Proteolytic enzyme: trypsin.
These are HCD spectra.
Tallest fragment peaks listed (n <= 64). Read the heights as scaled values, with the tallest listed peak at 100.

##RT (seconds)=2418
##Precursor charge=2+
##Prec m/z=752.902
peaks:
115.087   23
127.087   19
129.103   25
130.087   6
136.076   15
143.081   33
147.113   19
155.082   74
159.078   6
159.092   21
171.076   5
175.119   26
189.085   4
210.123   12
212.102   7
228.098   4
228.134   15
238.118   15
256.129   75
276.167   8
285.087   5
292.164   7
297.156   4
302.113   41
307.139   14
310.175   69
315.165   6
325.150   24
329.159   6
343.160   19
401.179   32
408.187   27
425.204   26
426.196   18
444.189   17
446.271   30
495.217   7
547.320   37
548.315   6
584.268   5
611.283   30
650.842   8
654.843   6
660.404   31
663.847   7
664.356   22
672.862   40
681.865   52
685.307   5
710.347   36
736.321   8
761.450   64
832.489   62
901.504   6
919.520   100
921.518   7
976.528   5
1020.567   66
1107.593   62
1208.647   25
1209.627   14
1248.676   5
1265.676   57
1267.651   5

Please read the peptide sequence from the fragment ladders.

The uncharged mass of the precursor at m/z 752.902 (2+) is 1503.789 Da.

Start at 19.018 (water plus a proton) and follow the y series from the C-terminus:
y1 175.119: +156.101 = R
y2 276.167: +101.048 = T
y4 446.271: +170.104 = a gap that could be A + V, or G + L/I
y5 547.320: +101.049 = T
y6 660.404: +113.084 = L/I
y7 761.450: +101.046 = T
y8 832.489: +71.039 = A
y9 919.520: +87.031 = S
y10 1020.567: +101.047 = T
y11 1107.593: +87.026 = S
y12 1208.647: +101.054 = T
y13 1265.676: +57.029 = G
Taking the last y ion from MH+ leaves 239.12 = unidentified residues

b-ion ladder, read starting at the N-terminus, from a single proton (1.007):
b? 143.081: +142.074 = possibly A + A
b? 297.156: +154.075 = a gap that could be G + P

Joining the ladders at b 143.081 and y 1265.676: 97.05 = P

That gives [142.074 Da]PGTSTSATLT[170.104 Da]TR; these steps do not settle the rest. L = Leu or Ile.

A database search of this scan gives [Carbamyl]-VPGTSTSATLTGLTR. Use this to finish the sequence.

- [Carbamyl]-V: calculated 142.074, observed 142.074
- GL: calculated 170.106, observed 170.104
The peptide's calculated mass is 1503.789 Da.

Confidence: 99%
Fragment ions:
175.119 y(1)+ +R
276.167 y(2)+ +T
446.271 y(4)+ +GL
547.320 y(5)+ +T
660.404 y(6)+ +L
761.450 y(7)+ +T
832.489 y(8)+ +A
919.520 y(9)+ +S
1020.567 y(10)+ +T
1107.593 y(11)+ +S
1208.647 y(12)+ +T
1265.676 y(13)+ +G
681.865 y(14)++ +P
143.081 b(1)+ +[Carbamyl]-V
297.156 b(3)+ +PG
901.504 y(9)-H2O+
672.862 y(14)-H2O++
115.087 a(1)+
127.087 internal PG-CO
155.082 internal PG
159.078 internal GT
171.076 internal TS-H2O
189.085 internal TS
238.118 internal PGT-H2O
256.129 internal PGT
343.160 internal PGTS